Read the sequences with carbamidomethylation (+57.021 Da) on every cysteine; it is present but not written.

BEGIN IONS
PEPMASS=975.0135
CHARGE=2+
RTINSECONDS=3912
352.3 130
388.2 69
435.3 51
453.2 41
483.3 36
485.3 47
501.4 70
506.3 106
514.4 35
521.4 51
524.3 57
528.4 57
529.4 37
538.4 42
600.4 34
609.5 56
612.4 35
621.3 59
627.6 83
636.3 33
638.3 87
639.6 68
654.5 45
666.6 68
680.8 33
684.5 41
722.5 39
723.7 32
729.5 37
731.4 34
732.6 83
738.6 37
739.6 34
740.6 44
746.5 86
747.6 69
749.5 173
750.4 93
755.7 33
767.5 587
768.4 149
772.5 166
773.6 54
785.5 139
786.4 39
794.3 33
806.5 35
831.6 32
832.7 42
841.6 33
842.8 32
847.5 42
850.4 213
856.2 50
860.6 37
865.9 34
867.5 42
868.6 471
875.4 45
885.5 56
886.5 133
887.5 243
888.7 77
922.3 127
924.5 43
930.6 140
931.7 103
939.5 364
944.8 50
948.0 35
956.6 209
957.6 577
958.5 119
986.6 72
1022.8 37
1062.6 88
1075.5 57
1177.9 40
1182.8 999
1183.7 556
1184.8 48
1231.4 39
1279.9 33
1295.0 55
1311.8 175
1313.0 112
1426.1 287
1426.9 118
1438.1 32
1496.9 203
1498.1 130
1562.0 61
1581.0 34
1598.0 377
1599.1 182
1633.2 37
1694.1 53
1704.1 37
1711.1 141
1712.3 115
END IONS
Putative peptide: THLTANEPVVDEAALAAAR, probability 0.99
Elemental formula: C83H137N25O29
Theoretical neutral mass: 1948.0014 Da
Mass error: +5.7 ppm
Matched intensity: 46%
Backbone bonds with an ion: 13 of 18
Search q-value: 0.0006
Protein: NifU family protein (MXAN_6021, Q1CZL7)
Location: 87-105
Species: Myxococcus xanthus
Observed mass: 1948.012 Da
Specificity: one end was not made by the enzyme
Identified fragments:
- 1182.8: y(12)
- 767.5: b(7)
- 1183.7: y(12) 13C
- 1598.0: y(16)
- 887.5: y(9)
- 1496.9: y(15)
- 1599.1: y(16) 13C
- 1311.8: y(13)
- 772.5: y(8)
- 768.4: b(7) 13C
- 1711.1: y(17)
- 352.3: b(3)
- 506.3: b(5)-H2O
- 1062.6: b(10)
- 638.3: b(6)
- 888.7: y(9) 13C
- 986.6: y(10)
- 501.4: y(5)
- 388.2: y(4)
- 1562.0: b(15)
- 524.3: b(5)
- 773.6: y(8) 13C
- 1694.1: y(17)-NH3
- 435.3: b(4)-H2O
- 856.2: y(17) 2+
- 924.5: y(18) 2+
- 847.5: b(8)-NH3
- 453.2: b(4)
- 1704.1: b(17)
- 483.3: y(5)-H2O

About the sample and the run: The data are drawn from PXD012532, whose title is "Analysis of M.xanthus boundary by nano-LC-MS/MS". This sample is of Myxococcus xanthus DK 1622 origin. The sample: strain: DK1622; material: colony cells from interaction zone; medium: CTT agar (1.5%); pairing: wild type with wild type (non-boundary); genotype: wild type. The protease here was trypsin. Measured on LTQ Orbitrap Velos (CID). Expect fragment mass errors of up to 0.5 m/z.